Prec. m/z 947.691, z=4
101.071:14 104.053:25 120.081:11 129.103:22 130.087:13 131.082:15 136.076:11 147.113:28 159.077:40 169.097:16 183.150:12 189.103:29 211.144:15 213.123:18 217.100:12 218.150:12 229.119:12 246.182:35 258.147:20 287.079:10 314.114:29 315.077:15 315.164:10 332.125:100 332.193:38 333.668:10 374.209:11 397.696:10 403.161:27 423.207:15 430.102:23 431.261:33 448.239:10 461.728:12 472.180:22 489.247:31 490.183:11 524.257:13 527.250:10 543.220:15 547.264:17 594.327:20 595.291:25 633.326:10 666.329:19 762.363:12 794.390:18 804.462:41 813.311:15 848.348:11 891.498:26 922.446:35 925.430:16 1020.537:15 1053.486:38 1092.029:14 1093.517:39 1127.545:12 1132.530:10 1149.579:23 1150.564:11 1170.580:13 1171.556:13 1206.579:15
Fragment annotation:
147.113,y1 +K
218.150,y2 +A
332.193,y3 +N
431.261,y4 +V
594.327,y5 +Y
804.462,y7 +PL
891.498,y8 +S
1020.537,y9 +E
1149.579,y10 +E
159.077,b2 +SA
258.147,b3 +V
129.103,y1-18
130.087,y1-17
315.164,y3-17
1093.517,y21-98^2+
131.082,a2
332.125,EMA internal
374.209,PLY internal
423.207,PPPM internal
524.257,PPPMT internal
595.291,PPPMTA internal
101.071,Imm-Q
104.053,Imm-M
136.076,Imm-Y
Best match: SAVPPPMTAAQQMPPPQS(+79.97)PEMASGAVEESPLYVNAK
Confidence: likely, 70%
Competing matches: SAVPPPMT(+79.97)AAQQMPPPQSPEMASGAVEESPLYVNAK [long shot, 10%]; SAVPPPMTAAQQMPPPQSPEMAS(+79.97)GAVEESPLYVNAK [long shot, 10%]
Same sequence; the site is what is uncertain.
From protein: Transcriptional activator HAP2 (NCU03033, Q7SGY4)
Residues: 163-198
Organism: Neurospora crassa
Precursor neutral mass: 3786.735 Da

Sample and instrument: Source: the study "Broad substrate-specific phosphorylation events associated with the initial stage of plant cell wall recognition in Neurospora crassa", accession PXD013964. The sample material stems from Neurospora crassa. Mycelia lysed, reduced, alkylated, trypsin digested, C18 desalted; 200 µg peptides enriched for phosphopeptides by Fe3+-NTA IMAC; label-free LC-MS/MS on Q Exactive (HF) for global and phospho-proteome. Conditions of this sample: strain: FGSC 2489; genotype: wild type; medium: Vogel's salts, pre-grown on 2% sucrose; treatment: glucomannodextrins; dose: 2 mM; time: 2 minute; extract: IMAC phosphopeptide enrichment. The digest was prepared with trypsin.